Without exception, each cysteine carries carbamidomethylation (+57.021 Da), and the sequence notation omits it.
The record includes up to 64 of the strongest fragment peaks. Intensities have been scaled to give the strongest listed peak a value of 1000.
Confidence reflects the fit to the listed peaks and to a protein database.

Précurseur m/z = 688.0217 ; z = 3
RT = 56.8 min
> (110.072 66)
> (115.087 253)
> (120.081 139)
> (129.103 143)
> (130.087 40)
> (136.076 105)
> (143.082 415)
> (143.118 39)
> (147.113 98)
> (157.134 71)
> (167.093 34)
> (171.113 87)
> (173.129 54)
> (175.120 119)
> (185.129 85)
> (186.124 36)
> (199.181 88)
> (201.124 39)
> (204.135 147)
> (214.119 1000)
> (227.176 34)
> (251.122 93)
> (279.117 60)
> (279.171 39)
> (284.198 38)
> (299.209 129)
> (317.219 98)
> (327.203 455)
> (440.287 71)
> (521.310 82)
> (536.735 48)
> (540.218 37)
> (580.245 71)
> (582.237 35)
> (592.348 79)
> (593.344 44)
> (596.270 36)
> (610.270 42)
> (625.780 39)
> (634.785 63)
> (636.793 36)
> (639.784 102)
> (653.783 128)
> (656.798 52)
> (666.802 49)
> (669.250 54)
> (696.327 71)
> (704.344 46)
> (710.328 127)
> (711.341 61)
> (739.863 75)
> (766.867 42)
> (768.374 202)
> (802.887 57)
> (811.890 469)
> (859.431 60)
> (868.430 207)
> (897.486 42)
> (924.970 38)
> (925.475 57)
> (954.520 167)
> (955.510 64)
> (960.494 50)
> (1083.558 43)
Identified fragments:
ion	m/z
y2	204.14
y5	521.31
y10	954.52
y11	1083.56
y16++	739.86
y17++	768.37
y18++	811.89
y19++	868.43
y20++	924.97
y21++	960.49
b1	143.08
b2	214.12
b3	327.20
b4	440.29
y18-H2O++	802.89
y19-H2O++	859.43
a1	115.09
a2	186.12
a3	299.21
IG-CO internal	143.12
AL-CO internal	157.13
IG internal	171.11
LS-CO internal	173.13
AL internal	185.13
LL-CO internal	199.18
LS internal	201.12
LL internal	227.18
imm(H)	110.07
imm(F)	120.08
y20++ M+1	925.48
Candidate: (+43.01)-VALLSGGGSGHEPAHAGFIGKG, probability 0.98
Modifications: carbamylation on the N-terminus; Formula: C90H140N28O28; Matched intensity: 68%; Protein's organism: Homo sapiens; Observed mass: 2061.043 Da; Stretches of unproven order: G7-H11, P13-G17, F18-G20, K21-G22

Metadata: Organism of origin: Homo sapiens. The data were collected using HCD fragmentation.